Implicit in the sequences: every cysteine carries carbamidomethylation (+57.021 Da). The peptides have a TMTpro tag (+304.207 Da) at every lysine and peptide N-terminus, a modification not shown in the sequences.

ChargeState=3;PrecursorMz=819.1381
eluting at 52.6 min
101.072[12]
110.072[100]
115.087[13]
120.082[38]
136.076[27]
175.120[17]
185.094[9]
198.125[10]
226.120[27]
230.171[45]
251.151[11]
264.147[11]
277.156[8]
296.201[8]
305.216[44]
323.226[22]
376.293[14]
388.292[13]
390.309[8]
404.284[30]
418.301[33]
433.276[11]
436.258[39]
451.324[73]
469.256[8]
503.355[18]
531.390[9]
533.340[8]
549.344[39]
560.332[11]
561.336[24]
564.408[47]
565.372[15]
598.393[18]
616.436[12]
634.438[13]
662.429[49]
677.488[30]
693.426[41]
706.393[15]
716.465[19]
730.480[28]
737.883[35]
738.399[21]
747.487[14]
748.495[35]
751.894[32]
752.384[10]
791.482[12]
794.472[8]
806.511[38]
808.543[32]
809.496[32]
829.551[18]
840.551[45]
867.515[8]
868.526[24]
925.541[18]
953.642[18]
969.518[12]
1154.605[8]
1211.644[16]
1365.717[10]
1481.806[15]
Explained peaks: y1 = 451.324, y2 = 564.408, y3 = 677.488, y4 = 840.551, y5 = 953.642, b1 = 436.258, b2 = 549.344, b3 = 662.429, b4 = 809.496, b5 = 969.518, b7 = 1154.605, b8 = 1211.644, b10 = 1365.717, b11²⁺ = 751.894, b4-H2O = 791.482, a3 = 634.438, internal HL = 251.151, internal LY = 277.156, immonium Q = 101.072, immonium H = 110.072, immonium F = 120.082, immonium Y = 136.076, cleaved tag = 305.216
Peptide: MLIFCQGGPGHLYLLK
P(correct): 99%
Elemental formula: C102[13C]14H185N23[15N]4O26S2; Theoretical neutral mass: 2454.3777 Da; Matched intensity: 48%; Source protein: NMDA receptor synaptonuclear signaling and neuronal migration factor (Nsmf, Q99NF2); Position in protein: 409-424; Organism: Mus musculus; Observed mass: 2454.392 Da

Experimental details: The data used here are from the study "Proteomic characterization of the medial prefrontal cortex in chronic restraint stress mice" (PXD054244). Sample source (organism): Mus musculus. Sample conditions: material: medial prefrontal cortex. Digested with trypsin. The instrument was Orbitrap Fusion Lumos.